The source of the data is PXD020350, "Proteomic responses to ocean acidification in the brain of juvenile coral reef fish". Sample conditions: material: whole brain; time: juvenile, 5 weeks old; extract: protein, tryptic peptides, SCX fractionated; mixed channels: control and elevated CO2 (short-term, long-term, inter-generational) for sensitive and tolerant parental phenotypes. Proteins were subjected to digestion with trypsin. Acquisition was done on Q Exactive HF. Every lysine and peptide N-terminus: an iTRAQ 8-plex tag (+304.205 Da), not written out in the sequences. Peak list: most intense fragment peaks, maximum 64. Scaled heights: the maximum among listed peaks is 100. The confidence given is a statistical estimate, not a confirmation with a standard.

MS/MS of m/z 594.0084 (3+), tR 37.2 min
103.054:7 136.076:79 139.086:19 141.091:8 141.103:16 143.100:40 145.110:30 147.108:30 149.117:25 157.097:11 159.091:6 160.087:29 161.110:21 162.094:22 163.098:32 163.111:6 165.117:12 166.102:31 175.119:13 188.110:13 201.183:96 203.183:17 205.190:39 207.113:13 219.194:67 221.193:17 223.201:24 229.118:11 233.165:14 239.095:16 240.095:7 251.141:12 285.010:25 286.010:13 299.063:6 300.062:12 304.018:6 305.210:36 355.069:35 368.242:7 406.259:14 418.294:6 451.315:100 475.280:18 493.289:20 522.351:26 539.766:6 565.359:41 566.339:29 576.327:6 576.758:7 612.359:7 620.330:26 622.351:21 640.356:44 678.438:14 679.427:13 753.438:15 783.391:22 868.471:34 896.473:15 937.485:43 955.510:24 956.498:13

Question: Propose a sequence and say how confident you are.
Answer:
* TSFLDSFLNK (99%)

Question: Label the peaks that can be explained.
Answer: 305.210 (intact tag) | 406.259 (b1) | 451.315 (y1) | 475.280 (b2-18) | 493.289 (b2) | 565.359 (y2) | 612.359 (a3) | 622.351 (b3-18) | 640.356 (b3) | 678.438 (y3) | 753.438 (b4) | 868.471 (b5) | 937.485 (b6-18) | 955.510 (b6)